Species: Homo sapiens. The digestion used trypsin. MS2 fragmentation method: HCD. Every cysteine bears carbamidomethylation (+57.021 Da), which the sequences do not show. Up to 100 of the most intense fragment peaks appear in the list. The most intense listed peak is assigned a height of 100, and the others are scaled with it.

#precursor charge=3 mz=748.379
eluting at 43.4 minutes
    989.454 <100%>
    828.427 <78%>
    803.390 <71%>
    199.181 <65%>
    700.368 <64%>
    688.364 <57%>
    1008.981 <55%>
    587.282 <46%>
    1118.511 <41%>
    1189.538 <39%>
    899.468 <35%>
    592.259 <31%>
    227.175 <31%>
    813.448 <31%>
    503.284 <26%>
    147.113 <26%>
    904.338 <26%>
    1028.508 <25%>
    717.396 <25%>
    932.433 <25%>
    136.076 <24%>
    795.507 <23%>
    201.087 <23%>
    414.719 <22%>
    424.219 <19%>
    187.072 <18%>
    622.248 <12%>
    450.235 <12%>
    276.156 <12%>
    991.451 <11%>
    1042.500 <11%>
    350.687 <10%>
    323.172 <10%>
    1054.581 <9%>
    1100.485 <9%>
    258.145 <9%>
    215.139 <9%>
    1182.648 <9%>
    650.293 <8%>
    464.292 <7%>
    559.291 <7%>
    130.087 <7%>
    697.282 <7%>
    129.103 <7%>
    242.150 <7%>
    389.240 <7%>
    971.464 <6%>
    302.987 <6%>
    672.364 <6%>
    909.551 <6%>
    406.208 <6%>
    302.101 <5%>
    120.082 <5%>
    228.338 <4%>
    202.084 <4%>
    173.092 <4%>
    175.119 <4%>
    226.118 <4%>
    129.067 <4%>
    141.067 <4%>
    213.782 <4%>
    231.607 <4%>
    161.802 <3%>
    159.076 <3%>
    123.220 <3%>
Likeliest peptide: LIPPQTYLQAEGEDGQNLEK
Probability correct: 0.99
Elemental formula: C98H155N25O35; Calculated monoisotopic mass: 2242.1117 Da; Matched intensity: 63%; Backbone bonds with an ion: 11 of 19; From protein: Cullin-7 (CUL7, Q14999)
Ions assigned:
989.454  y9
803.390  y7
199.181  a2
700.368  int PPQTYL
688.364  y6
1008.981  y18²⁺
587.282  int PPQTY
1189.538  y11
227.175  b2
813.448  b7
503.284  y4
147.113  y1
932.433  y8
136.076  immonium Y
201.087  int AE
424.219  int PPQT
187.072  int EG
276.156  y2
323.172  int PPQ
1100.485  y10-H2O
258.145  y2-H2O
650.293  y12-H2O²⁺
130.087  y1-NH3
129.103  y1-H2O
242.150  int LQ
389.240  y3
302.101  int GED
173.092  int AE-CO
226.118  int PQ
159.076  int EG-CO